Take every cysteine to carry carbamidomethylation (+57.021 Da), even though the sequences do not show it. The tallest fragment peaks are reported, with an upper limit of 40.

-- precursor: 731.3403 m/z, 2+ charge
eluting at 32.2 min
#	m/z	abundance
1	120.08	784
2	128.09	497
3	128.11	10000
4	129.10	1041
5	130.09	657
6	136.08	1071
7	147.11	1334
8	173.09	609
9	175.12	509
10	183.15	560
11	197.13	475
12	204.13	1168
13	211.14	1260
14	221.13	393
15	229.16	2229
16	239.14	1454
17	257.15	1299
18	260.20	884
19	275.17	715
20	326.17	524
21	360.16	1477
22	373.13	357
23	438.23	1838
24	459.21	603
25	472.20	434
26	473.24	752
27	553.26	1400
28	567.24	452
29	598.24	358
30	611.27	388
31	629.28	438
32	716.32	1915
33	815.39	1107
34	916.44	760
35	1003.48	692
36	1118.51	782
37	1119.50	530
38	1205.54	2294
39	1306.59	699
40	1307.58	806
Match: [Acetyl]-LTSDSTVYDYAGK, 0.85
Modifications: acetylation on the N-terminus
Precursor error: -0.7 ppm
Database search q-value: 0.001
Source protein: Cytochrome c oxidase subunit 7A2-like, mitochondrial (COX7A2L, O14548)
Protein's organism: Homo sapiens
Peak assignments:
  128.11 a1
  130.09 y1-NH3
  136.08 imm(Y)
  147.11 y1
  204.13 y2
  229.16 a2
  239.14 b2-H2O
  257.15 b2
  275.17 y3
  326.17 b3-H2O
  438.23 y4
  459.21 b4
  553.26 y5
  629.28 b6-H2O
  716.32 y6
  815.39 y7
  916.44 y8
  1003.48 y9
  1118.51 y10
  1205.54 y11
  1306.59 y12

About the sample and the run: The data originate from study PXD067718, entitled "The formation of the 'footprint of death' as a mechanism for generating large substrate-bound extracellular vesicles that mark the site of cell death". The sample is from Homo sapiens. Experimental condition: strain: A431; treatment: BH3-mimetic cocktail (ABT-737 plus S63845); dose: 2.5 µM ABT-737, 0.5 µM S63845. Proteins were proteolysed with trypsin. Instrument: Orbitrap Eclipse (fragmentation by HCD).